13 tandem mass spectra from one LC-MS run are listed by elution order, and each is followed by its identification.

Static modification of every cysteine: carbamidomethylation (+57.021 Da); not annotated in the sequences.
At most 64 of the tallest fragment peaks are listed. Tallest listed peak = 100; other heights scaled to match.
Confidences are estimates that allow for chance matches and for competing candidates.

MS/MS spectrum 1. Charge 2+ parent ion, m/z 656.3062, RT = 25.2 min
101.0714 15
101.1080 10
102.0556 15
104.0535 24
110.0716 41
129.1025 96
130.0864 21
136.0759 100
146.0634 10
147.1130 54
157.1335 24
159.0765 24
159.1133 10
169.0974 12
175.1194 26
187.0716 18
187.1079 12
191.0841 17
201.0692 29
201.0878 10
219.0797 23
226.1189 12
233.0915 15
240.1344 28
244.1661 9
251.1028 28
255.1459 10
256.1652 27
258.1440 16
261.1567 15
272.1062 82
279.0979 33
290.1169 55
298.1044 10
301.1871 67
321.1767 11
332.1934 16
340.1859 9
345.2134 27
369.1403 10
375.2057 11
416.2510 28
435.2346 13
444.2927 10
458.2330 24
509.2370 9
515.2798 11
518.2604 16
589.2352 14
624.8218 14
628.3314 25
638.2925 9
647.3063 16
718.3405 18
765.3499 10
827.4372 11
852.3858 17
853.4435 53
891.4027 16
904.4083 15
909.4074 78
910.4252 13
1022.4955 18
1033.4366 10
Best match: MSAIGSGSYHSSK
Conf.: firm
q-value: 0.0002
Matched peaks: immonium K = 101.1080 | immonium M = 104.0535 | immonium H = 110.0716 | y1-H2O = 129.1025 | y1-NH3 = 130.0864 | immonium Y = 136.0759 | y1 = 147.1130 | internal SA = 159.0765 | a2 = 191.0841 | b2-H2O = 201.0692 | b2 = 219.0797 | internal SY-H2O = 233.0915 | internal IGS-H2O = 240.1344 | internal SY = 251.1028 | internal IGS = 258.1440 | b3-H2O = 272.1062 | b3 = 290.1169 | y3 = 321.1767 | y4 = 458.2330 | y7 = 765.3499 | y8 = 852.3858 | y9-H2O = 891.4027 | y9 = 909.4074 | y10 = 1022.4955

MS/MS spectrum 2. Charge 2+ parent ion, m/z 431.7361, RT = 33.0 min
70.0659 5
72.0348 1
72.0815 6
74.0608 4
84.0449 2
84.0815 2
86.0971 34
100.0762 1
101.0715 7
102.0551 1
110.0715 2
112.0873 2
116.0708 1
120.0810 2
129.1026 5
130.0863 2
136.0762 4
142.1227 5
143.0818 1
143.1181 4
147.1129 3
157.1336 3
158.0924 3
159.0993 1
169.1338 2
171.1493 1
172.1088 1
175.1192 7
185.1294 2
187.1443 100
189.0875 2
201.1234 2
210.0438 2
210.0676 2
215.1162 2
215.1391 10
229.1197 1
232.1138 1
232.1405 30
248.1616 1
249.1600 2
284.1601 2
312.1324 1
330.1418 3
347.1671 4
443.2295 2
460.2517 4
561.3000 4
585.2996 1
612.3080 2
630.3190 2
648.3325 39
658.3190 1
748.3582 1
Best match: TISTLDGR
Conf.: firm
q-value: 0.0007
Matched peaks: a1 = 74.0608 | immonium L/I = 86.0971 | immonium R-NH3 = 112.0873 | y1-NH3 = 158.0924 | y1 = 175.1192 | a2 = 187.1443 | internal ST = 189.0875 | internal IS = 201.1234 | y2-NH3 = 215.1162 | b2 = 215.1391 | internal LD = 229.1197 | y2 = 232.1405 | b3-H2O = 284.1601 | y3-NH3 = 330.1418 | y3 = 347.1671 | y4-NH3 = 443.2295 | y4 = 460.2517 | y5 = 561.3000 | y6-H2O = 630.3190 | y6 = 648.3325

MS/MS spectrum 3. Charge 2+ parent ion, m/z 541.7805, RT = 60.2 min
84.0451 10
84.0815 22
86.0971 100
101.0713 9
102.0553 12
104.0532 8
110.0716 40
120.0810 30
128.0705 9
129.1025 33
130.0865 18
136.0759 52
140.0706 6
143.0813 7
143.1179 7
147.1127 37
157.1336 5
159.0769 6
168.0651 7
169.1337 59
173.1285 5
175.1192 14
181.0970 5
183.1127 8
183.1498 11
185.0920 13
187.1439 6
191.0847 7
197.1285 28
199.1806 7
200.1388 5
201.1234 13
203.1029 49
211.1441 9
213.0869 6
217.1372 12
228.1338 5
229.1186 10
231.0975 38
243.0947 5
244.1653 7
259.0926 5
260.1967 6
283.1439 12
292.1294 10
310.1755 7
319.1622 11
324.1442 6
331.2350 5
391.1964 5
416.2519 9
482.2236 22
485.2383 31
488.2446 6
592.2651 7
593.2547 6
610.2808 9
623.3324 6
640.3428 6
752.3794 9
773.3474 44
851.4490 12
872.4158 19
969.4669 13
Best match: IPVYQYGDK
Conf.: firm
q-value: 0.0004
Matched peaks: immonium Q-NH3 = 84.0451 | immonium K-NH3 = 84.0815 | immonium L/I = 86.0971 | immonium Q = 101.0713 | y1-H2O = 129.1025 | y1-NH3 = 130.0865 | immonium Y = 136.0759 | y1 = 147.1127 | a2 = 183.1498 | b2 = 211.1441 | y3 = 319.1622 | internal VYQ = 391.1964 | y4 = 482.2236 | y8^2 = 485.2383 | y5-NH3 = 593.2547 | y5 = 610.2808 | y6 = 773.3474 | y7 = 872.4158 | y8 = 969.4669

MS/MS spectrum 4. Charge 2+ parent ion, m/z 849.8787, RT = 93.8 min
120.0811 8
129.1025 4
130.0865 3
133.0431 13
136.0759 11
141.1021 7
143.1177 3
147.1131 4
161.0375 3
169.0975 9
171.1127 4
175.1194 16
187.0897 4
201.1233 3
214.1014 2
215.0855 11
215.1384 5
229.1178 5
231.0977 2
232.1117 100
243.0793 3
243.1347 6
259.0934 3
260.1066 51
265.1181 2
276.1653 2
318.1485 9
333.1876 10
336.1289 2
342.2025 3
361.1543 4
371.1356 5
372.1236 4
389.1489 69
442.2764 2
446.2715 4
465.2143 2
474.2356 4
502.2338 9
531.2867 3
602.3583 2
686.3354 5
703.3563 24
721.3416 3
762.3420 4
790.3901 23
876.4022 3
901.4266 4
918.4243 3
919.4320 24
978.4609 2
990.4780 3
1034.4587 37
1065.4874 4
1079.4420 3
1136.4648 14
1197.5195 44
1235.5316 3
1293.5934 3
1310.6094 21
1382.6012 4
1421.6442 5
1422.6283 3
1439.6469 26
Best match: CVELYDESPCLGTR
Conf.: firm
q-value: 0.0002
Matched peaks: a1 = 133.0431 | immonium Y = 136.0759 | internal LG-CO = 143.1177 | internal LG = 171.1127 | y1 = 175.1194 | internal VE-CO = 201.1233 | internal EL-CO = 215.1384 | internal VE = 229.1178 | a2 = 232.1117 | internal EL = 243.1347 | b2 = 260.1066 | y2 = 276.1653 | y3 = 333.1876 | internal VEL = 342.2025 | a3 = 361.1543 | b3-H2O = 371.1356 | b3 = 389.1489 | y4 = 446.2715 | a4 = 474.2356 | b4 = 502.2338 | y6-NH3 = 686.3354 | y6 = 703.3563 | y7 = 790.3901 | y8-H2O = 901.4266 | y8 = 919.4320 | y9 = 1034.4587 | y10 = 1197.5195 | y11 = 1310.6094 | y12-H2O = 1421.6442 | y12-NH3 = 1422.6283 | y12 = 1439.6469

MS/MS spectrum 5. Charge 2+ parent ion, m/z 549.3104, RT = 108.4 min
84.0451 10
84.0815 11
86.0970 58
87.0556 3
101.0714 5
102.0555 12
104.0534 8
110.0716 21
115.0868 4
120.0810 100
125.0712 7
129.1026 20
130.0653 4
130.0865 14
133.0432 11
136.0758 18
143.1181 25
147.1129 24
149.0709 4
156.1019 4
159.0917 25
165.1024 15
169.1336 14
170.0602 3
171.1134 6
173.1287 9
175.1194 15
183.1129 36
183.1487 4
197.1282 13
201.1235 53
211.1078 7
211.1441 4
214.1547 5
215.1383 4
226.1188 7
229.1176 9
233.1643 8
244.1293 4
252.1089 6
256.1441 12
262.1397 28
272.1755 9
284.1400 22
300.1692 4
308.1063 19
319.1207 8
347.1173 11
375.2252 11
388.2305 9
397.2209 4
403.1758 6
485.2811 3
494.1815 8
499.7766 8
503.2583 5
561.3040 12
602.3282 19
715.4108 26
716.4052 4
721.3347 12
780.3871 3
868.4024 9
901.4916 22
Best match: VPWIVDNVR
Conf.: firm
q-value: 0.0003
Matched peaks: immonium L/I = 86.0970 | immonium N = 87.0556 | immonium W = 159.0917 | a2 = 169.1336 | y1 = 175.1194 | b2 = 197.1282 | y3 = 388.2305 | y8^2 = 499.7766 | y4 = 503.2583 | y5 = 602.3282 | y6 = 715.4108 | y7 = 901.4916

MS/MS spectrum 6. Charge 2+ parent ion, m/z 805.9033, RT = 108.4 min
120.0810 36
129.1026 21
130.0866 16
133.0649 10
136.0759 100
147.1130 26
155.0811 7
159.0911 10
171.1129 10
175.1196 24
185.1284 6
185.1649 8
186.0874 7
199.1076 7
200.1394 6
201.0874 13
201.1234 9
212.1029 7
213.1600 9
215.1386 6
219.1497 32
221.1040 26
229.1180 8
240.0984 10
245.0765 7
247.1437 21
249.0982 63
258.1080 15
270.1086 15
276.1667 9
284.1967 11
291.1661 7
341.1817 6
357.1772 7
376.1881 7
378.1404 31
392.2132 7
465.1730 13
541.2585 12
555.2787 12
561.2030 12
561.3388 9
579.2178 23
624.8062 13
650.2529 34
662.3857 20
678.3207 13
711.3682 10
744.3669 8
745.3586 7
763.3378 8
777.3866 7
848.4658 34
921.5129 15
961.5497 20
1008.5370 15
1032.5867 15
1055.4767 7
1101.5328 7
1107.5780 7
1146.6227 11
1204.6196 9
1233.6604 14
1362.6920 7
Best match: (-17.03)-QHESNALWTTAITR
Conf.: firm
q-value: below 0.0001
Matched peaks: immonium W = 159.0911 | y1 = 175.1196 | a2 = 221.1040 | b2 = 249.0982 | y2 = 276.1667 | b3 = 378.1404 | b4 = 465.1730 | b5-H2O = 561.2030 | y5 = 561.3388 | b5 = 579.2178 | b6 = 650.2529 | y6 = 662.3857 | b7 = 763.3378 | y7 = 848.4658 | y8 = 961.5497 | y9 = 1032.5867 | y10 = 1146.6227 | y11 = 1233.6604 | y12 = 1362.6920

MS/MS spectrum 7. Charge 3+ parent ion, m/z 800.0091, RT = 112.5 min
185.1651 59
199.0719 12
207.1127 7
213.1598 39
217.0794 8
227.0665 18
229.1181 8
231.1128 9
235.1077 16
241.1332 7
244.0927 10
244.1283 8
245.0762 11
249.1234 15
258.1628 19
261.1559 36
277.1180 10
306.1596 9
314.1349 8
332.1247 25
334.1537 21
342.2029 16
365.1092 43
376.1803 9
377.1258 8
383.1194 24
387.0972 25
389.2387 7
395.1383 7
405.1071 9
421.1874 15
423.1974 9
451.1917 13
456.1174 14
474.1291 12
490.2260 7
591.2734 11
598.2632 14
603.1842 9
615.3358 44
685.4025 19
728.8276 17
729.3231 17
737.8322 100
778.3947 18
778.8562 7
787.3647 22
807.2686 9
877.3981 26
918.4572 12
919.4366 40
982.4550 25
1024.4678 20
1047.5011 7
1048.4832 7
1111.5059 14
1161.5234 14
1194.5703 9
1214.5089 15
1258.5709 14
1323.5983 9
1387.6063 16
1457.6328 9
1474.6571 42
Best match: EDCSFWVPTDHFGTQTNDNK
Conf.: firm
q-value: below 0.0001
Matched peaks: a2 = 217.0794 | b2-H2O = 227.0665 | y2-NH3 = 244.1283 | b2 = 245.0762 | y2 = 261.1559 | internal PTD = 314.1349 | y3 = 376.1803 | internal CSF-H2O = 377.1258 | b3-H2O = 387.0972 | internal CSF = 395.1383 | b3 = 405.1071 | internal SFW = 421.1874 | internal PTDH = 451.1917 | b4-H2O = 474.1291 | y4 = 490.2260 | y5 = 591.2734 | internal PTDHF = 598.2632 | y13-H2O^2 = 728.8276 | y13-NH3^2 = 729.3231 | y13^2 = 737.8322 | y14-NH3^2 = 778.8562 | y14^2 = 787.3647 | b6-H2O = 807.2686 | y8 = 877.3981 | y9 = 1024.4678 | y10 = 1161.5234 | y13-NH3 = 1457.6328 | y13 = 1474.6571
Further peaks fit a co-eluting peptide: LVEFEGM(+15.99)YPELEK (2+), giving b2 = 213.1598 | b3 = 342.2029 | y3 = 389.2387 | y5 = 615.3358 | y6 = 778.3947 | y8 = 982.4550 | y10 = 1258.5709 | y11 = 1387.6063

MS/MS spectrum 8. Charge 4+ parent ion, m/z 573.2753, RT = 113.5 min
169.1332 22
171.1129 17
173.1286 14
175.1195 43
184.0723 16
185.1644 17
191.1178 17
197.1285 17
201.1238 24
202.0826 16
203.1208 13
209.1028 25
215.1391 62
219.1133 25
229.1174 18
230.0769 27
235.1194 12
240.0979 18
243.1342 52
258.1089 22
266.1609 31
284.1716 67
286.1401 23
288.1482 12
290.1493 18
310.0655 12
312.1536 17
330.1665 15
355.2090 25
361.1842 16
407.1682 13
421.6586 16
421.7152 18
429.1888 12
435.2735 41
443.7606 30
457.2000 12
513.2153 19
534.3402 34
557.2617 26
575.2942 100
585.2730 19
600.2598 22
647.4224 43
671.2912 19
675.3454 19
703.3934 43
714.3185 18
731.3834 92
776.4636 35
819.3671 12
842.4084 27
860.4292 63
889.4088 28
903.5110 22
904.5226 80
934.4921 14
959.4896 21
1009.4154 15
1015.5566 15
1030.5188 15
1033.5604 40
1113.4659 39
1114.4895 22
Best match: NDNVPHMYAAFAVEGVGYAHK
Conf.: good
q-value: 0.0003
Matched peaks: a2 = 202.0826 | b2 = 230.0769 | y2-H2O = 266.1609 | y2 = 284.1716 | internal VEG = 286.1401 | y5^2 = 288.1482 | internal AAF = 290.1493 | y3 = 355.2090 | internal AAFA = 361.1842 | y8-H2O^2 = 421.7152 | internal GYAH = 429.1888 | b9-NH3^2 = 513.2153 | y5 = 575.2942 | internal PHMYA = 600.2598 | y7 = 731.3834 | y8-H2O = 842.4084 | y8 = 860.4292 | y9 = 959.4896 | y10 = 1030.5188 | b10 = 1113.4659

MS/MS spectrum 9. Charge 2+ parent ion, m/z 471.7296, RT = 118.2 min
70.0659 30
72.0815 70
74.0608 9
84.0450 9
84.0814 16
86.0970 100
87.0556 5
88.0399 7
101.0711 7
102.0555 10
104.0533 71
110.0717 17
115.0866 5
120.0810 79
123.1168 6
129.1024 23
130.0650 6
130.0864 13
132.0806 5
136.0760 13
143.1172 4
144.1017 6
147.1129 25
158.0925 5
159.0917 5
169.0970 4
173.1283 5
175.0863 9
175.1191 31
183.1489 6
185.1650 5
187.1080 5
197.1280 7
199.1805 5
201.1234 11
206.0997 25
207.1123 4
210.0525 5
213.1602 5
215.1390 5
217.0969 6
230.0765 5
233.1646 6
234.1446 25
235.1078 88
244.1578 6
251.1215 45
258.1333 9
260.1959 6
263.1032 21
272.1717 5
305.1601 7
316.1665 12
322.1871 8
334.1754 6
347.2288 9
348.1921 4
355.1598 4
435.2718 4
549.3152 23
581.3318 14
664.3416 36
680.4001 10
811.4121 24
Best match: MFDNLFR
Conf.: firm
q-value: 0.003
Matched peaks: immonium L/I = 86.0970 | immonium N = 87.0556 | immonium D = 88.0399 | immonium M = 104.0533 | immonium F = 120.0810 | y1-NH3 = 158.0925 | y1 = 175.1191 | internal DN = 230.0765 | internal FD-CO = 235.1078 | a2 = 251.1215 | internal FD = 263.1032 | y2-NH3 = 305.1601 | y2 = 322.1871 | y3 = 435.2718 | y4 = 549.3152 | y5 = 664.3416 | y6 = 811.4121

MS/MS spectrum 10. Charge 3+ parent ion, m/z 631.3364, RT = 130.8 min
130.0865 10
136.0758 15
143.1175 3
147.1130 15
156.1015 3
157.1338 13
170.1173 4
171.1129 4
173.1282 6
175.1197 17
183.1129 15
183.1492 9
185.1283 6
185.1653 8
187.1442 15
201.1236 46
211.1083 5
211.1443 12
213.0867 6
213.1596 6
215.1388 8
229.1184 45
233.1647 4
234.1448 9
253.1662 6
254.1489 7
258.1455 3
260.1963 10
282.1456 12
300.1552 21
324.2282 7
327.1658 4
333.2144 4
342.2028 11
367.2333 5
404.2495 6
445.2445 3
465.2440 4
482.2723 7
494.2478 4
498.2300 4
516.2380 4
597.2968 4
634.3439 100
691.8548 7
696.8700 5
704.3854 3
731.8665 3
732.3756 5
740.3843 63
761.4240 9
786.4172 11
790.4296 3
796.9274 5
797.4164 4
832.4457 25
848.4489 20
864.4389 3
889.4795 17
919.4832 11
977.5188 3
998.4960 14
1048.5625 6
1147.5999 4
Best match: EVAIPDLRPDTAYYIR
Conf.: firm
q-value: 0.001
Matched peaks: immonium Y = 136.0758 | internal VA-CO = 143.1175 | internal AI-CO = 157.1338 | internal VA = 171.1129 | y1 = 175.1197 | internal IP-CO = 183.1492 | internal AI = 185.1283 | a2 = 201.1236 | b2-H2O = 211.1083 | internal IP = 211.1443 | internal PD = 213.0867 | b2 = 229.1184 | b3-H2O = 282.1456 | b3 = 300.1552 | internal PDLR = 482.2723 | y10^2 = 634.3439 | y11^2 = 691.8548 | y12-NH3^2 = 731.8665 | y12^2 = 740.3843 | y6 = 786.4172 | y13^2 = 796.9274 | y14^2 = 832.4457 | y8 = 998.4960

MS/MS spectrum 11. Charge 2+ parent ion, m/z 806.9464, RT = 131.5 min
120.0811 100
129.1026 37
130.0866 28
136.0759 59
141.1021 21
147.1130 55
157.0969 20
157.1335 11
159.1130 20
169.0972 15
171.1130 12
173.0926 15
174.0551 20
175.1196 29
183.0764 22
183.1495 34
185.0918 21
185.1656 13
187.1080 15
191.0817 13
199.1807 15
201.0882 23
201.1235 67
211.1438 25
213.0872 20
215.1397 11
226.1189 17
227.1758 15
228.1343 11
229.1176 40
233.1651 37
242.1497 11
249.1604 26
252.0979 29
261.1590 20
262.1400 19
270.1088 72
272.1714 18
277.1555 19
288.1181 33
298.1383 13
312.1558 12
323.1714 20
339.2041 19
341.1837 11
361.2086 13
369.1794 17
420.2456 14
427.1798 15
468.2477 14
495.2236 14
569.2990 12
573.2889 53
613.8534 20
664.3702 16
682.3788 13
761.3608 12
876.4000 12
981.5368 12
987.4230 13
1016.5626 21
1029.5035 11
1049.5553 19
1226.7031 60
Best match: EASVPLQETIVEAVK
Conf.: good
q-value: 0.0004
Matched peaks: y1-H2O = 129.1026 | y1-NH3 = 130.0866 | y1 = 147.1130 | a2 = 173.0926 | b2-H2O = 183.0764 | b2 = 201.0882 | b3-H2O = 270.1088 | b3 = 288.1181 | internal PLQ = 339.2041 | b4-H2O = 369.1794 | internal PLQE = 468.2477 | y11^2 = 613.8534 | internal PLQETI = 682.3788 | y9 = 1016.5626 | y11 = 1226.7031

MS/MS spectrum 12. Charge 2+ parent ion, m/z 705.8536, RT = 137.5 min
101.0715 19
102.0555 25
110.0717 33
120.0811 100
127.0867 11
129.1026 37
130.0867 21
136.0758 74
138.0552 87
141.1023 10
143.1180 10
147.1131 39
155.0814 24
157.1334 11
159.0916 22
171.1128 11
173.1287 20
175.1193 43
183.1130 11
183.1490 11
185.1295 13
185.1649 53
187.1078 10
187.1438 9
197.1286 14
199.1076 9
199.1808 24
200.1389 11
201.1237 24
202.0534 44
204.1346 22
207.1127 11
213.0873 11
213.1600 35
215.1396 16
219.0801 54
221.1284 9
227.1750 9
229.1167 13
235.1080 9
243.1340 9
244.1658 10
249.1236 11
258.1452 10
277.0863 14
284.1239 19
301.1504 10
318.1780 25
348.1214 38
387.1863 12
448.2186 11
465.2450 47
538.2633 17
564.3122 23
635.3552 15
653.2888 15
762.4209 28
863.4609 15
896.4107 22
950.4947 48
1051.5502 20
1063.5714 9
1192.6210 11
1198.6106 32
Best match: AM(+15.99)ELSDLAVFNGK
Conf.: firm
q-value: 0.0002
Matched peaks: immonium E = 102.0555 | immonium F = 120.0811 | y1-H2O = 129.1026 | y1-NH3 = 130.0867 | y1 = 147.1131 | b2-CH4SO = 155.0814 | y2-NH3 = 187.1078 | y2 = 204.1346 | b2 = 219.0801 | b3-CH4SO = 284.1239 | y3-NH3 = 301.1504 | y3 = 318.1780 | b3 = 348.1214 | internal SDLA = 387.1863 | y4-NH3 = 448.2186 | y4 = 465.2450 | y5 = 564.3122 | y6 = 635.3552 | y8 = 863.4609 | y9 = 950.4947 | y10 = 1063.5714 | y11 = 1192.6210

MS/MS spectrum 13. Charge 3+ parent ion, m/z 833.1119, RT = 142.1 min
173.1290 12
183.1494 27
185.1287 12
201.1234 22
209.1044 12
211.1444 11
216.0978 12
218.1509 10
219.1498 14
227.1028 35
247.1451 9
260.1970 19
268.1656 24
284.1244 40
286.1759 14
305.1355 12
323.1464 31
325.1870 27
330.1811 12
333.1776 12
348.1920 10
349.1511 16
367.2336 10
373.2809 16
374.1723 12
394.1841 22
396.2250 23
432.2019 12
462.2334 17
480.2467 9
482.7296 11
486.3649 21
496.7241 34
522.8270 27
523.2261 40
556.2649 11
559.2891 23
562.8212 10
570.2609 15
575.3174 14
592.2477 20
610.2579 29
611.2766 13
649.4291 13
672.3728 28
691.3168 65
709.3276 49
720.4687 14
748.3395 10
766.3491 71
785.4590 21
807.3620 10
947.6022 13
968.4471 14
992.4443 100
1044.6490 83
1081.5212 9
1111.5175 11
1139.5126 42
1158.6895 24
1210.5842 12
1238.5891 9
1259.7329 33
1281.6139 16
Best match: NAHAESVGPEFVTNPINAYLLIK
Conf.: firm
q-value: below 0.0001
Matched peaks: internal VT-CO = 173.1290 | internal PI-CO = 183.1494 | internal VT = 201.1234 | internal AH = 209.1044 | internal PI = 211.1444 | internal TN = 216.0978 | internal FV-CO = 219.1498 | internal PE = 227.1028 | internal FV = 247.1451 | y2 = 260.1970 | internal GPE = 284.1244 | b3-H2O = 305.1355 | b3 = 323.1464 | internal NPI = 325.1870 | internal FVT-H2O = 330.1811 | internal FVT = 348.1920 | internal NAY = 349.1511 | y3 = 373.2809 | internal PEF = 374.1723 | b4 = 394.1841 | internal PINA = 396.2250 | b9^2 = 432.2019 | internal FVTN = 462.2334 | y4 = 486.3649 | b10^2 = 496.7241 | y9^2 = 522.8270 | b5 = 523.2261 | internal PINAY = 559.2891 | b11^2 = 570.2609 | b6-H2O = 592.2477 | b6 = 610.2579 | b12-NH3^2 = 611.2766 | y5 = 649.4291 | internal PINAYL = 672.3728 | b7-H2O = 691.3168 | b7 = 709.3276 | y6 = 720.4687 | b8-H2O = 748.3395 | b8 = 766.3491 | y8 = 947.6022 | b10 = 992.4443 | y9 = 1044.6490 | a11 = 1111.5175 | b11 = 1139.5126 | y10 = 1158.6895 | a12 = 1210.5842 | b12 = 1238.5891 | y11 = 1259.7329

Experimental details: The study covers Caenorhabditis elegans and Homo sapiens. The digesting enzyme was trypsin. Spectra were recorded on Q Exactive HF using HCD fragmentation.